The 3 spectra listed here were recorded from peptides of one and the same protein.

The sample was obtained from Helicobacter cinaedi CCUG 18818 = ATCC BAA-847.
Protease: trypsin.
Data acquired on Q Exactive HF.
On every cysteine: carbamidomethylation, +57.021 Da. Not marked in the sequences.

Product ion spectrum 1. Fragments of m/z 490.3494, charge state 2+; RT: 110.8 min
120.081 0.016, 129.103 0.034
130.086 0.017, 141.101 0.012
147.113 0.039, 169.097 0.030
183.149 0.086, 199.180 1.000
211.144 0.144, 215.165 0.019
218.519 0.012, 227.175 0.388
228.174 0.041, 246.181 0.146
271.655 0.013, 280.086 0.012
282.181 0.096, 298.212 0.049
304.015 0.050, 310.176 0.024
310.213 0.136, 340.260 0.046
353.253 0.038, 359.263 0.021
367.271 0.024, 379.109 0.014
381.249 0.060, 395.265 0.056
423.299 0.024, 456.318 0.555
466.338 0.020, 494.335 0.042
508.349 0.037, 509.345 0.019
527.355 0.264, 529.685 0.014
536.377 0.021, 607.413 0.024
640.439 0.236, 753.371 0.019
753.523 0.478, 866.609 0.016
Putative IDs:
1. LILLAPIVK [near certain]
Ions assigned: [(129.103, "y1-H2O"), (130.086, "y1-NH3"), (141.101, "internal AP-CO"), (147.113, "y1"), (169.097, "internal AP"), (183.149, "internal PI-CO"), (199.180, "a2"), (211.144, "internal PI"), (227.175, "b2"), (246.181, "y2"), (282.181, "internal LAP"), (298.212, "internal LLA"), (310.213, "internal PIV"), (340.260, "b3"), (359.263, "y3"), (381.249, "internal APIV"), (395.265, "internal LLAP"), (456.318, "y4"), (527.355, "y5"), (640.439, "y6"), (753.523, "y7"), (866.609, "y8")]

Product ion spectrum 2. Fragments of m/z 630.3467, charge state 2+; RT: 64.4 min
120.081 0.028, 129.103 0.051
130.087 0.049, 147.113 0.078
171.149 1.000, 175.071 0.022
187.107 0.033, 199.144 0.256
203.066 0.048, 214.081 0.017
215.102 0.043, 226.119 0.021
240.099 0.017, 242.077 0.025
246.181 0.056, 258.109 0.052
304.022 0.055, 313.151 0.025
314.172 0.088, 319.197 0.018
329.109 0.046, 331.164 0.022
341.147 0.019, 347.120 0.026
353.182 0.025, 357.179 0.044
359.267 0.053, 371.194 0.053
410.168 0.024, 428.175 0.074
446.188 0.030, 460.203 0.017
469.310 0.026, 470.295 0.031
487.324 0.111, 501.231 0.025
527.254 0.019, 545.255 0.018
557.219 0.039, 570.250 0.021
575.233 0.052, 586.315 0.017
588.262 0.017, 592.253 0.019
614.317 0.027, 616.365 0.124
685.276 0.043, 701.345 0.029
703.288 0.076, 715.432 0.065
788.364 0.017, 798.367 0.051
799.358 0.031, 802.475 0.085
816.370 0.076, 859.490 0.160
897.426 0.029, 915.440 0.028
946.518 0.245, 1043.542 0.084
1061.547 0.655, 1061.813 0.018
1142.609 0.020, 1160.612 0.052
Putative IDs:
1. VVDSGSVEQIVK [near certain]
Ions assigned: [(129.103, "y1-H2O"), (130.087, "y1-NH3"), (147.113, "y1"), (171.149, "a2"), (175.071, "internal DS-CO"), (187.107, "internal SV"), (199.144, "b2"), (203.066, "internal DS"), (215.102, "internal VD"), (240.099, "internal EQ-H2O"), (246.181, "y2"), (258.109, "internal EQ"), (314.172, "b3"), (331.164, "internal SGSV"), (347.120, "internal DSGS"), (353.182, "internal EQI-H2O"), (357.179, "internal VEQ"), (359.267, "y3"), (371.194, "internal EQI"), (469.310, "y4-H2O"), (470.295, "y4-NH3"), (487.324, "y4"), (545.255, "b6"), (616.365, "y5"), (715.432, "y6"), (802.475, "y7"), (859.490, "y8"), (946.518, "y9"), (1043.542, "y10-H2O"), (1061.547, "y10"), (1142.609, "y11-H2O"), (1160.612, "y11")]

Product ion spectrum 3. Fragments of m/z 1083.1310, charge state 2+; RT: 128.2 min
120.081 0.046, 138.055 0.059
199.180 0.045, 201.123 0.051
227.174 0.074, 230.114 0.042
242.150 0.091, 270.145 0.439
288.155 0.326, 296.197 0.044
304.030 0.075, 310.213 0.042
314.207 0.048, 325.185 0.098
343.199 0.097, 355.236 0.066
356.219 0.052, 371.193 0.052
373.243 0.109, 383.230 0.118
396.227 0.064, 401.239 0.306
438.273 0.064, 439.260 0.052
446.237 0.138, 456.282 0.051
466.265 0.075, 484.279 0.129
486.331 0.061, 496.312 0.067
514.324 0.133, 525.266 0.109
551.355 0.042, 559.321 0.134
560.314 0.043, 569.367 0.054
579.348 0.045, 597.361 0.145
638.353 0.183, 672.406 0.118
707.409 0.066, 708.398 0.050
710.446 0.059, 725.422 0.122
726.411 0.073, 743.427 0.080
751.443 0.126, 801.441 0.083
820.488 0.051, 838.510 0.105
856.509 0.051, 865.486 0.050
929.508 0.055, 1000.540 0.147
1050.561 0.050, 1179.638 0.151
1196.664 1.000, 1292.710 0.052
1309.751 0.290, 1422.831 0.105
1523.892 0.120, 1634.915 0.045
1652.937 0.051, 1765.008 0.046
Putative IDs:
1. SSLILQTLLPVAQELLNNAK [near certain]
Ions assigned: [(199.180, "internal LI-CO"), (201.123, "y2-NH3"), (227.174, "internal LI"), (230.114, "internal QT"), (242.150, "internal LQ"), (270.145, "b3-H2O"), (288.155, "b3"), (296.197, "internal SLI-H2O"), (310.213, "internal LPV"), (314.207, "internal SLI"), (325.185, "internal LQT-H2O"), (343.199, "internal LQT"), (355.236, "internal ILQ"), (356.219, "internal ELL"), (371.193, "internal QEL"), (373.243, "a4"), (383.230, "b4-H2O"), (396.227, "internal PVAQ"), (401.239, "b4"), (446.237, "y4"), (456.282, "internal ILQT"), (484.279, "internal QELL"), (486.331, "a5"), (496.312, "b5-H2O"), (514.324, "b5"), (525.266, "internal PVAQE"), (559.321, "y5"), (638.353, "internal PVAQEL"), (672.406, "y6"), (725.422, "b7-H2O"), (726.411, "b7-NH3"), (743.427, "b7"), (801.441, "y7"), (838.510, "b8-H2O"), (856.509, "b8"), (929.508, "y8"), (1000.540, "y9"), (1179.638, "y11-NH3"), (1196.664, "y11"), (1292.710, "y12-NH3"), (1309.751, "y12"), (1422.831, "y13"), (1523.892, "y14"), (1634.915, "y15-NH3"), (1765.008, "y16")]

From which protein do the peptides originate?
UvrABC system protein A (uvrA, A0AAI8MLP9).

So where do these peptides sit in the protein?
LILLAPIVK (150-158), SSLILQTLLPVAQELLNNAK (635-654), VVDSGSVEQIVK (903-914).

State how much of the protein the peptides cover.
Covered: 41 of 946 residues = 4%.